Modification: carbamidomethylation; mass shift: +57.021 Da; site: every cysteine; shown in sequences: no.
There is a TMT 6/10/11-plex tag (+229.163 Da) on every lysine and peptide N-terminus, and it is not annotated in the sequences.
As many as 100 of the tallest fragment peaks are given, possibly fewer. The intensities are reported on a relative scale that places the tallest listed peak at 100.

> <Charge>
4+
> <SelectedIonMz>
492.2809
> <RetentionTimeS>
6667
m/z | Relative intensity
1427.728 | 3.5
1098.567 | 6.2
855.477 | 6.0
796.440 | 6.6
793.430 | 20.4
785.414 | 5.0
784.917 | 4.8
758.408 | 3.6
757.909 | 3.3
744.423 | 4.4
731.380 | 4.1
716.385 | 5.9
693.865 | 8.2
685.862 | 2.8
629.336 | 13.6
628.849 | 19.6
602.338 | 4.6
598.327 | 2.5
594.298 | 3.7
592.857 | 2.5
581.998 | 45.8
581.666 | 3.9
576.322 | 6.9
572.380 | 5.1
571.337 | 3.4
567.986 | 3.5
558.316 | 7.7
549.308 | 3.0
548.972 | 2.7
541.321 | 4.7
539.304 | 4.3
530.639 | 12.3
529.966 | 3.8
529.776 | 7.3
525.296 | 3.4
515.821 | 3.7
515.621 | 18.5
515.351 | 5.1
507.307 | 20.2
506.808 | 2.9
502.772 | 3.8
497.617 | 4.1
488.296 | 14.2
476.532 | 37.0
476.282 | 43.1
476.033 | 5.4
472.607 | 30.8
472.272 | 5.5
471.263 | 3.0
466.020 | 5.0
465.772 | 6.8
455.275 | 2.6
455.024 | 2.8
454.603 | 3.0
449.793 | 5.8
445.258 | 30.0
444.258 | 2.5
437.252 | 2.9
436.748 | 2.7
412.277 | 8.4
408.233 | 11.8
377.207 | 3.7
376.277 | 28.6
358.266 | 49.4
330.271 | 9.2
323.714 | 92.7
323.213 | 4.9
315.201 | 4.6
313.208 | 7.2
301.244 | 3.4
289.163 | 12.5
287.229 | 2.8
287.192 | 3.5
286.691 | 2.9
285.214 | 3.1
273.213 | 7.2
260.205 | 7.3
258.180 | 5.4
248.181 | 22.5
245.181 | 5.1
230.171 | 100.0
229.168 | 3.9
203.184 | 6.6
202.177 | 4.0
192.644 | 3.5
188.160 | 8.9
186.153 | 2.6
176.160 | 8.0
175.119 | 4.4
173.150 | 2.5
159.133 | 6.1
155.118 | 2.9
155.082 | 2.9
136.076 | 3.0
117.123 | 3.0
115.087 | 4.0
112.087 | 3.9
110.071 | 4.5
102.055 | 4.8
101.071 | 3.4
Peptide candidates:
1) M[Oxidation]VEKDQDGGRK	secure
Modifications: oxidation on M1 | Formula: C74[13C]12H147N20[15N]3O26S | Calculated mass: 1965.0922 Da | Error: +1.2 ppm | Cleavages seen: 7 of 10 | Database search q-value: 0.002 | Precursor neutral mass: 1965.094 Da
Labelled peaks: {"imm(Q)": 101.07, "imm(E)": 102.06, "imm(R-17)": 112.09, "tag ion": 230.17, "y2-17^2": 258.18, "y3-17^2": 286.69, "y4-17^2": 315.20, "y4^2": 323.71, "y1-18": 358.27, "y1": 376.28, "b1": 377.21, "b2-64": 412.28, "y6-17^2": 436.75, "y6-17^2 isotope": 437.25, "y6^2": 445.26, "y8^3": 454.60, "precursor-64^4": 476.28, "precursor-64^4 isotope": 476.53, "y9^3": 497.62, "y7^2": 502.77, "y2-17": 515.35, "y10^3": 530.64, "b5^2": 539.30, "b3-64": 541.32, "internal EKD": 602.34, "internal KDQD": 716.39, "y5-17": 744.42}

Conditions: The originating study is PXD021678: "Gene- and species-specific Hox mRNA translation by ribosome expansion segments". Sample organism: Mus musculus. The study asks how a stem-loop in the 5' UTR of mouse Hoxa9 mRNA recruits ribosomes through rRNA expansion segment ES9S. RNA-protein complexes were pulled down with 4xS1m-aptamer fusion RNAs (Hoxa9 elements P3 and P4 in C3H/10T1/2 cell lysate; Hoxa9 IRES180 and an unrelated viral IRES in E11.5 embryo lysate) against an aptamer-only control, and quantified by TMT 6plex. Conditions of this sample: strain: C3H/10T1/2; material: cell lysate; extract: 4xS1m aptamer RNA pulldown, RNase A eluate. The proteins underwent trypsin digestion. Acquisition: HCD on LTQ Orbitrap Elite.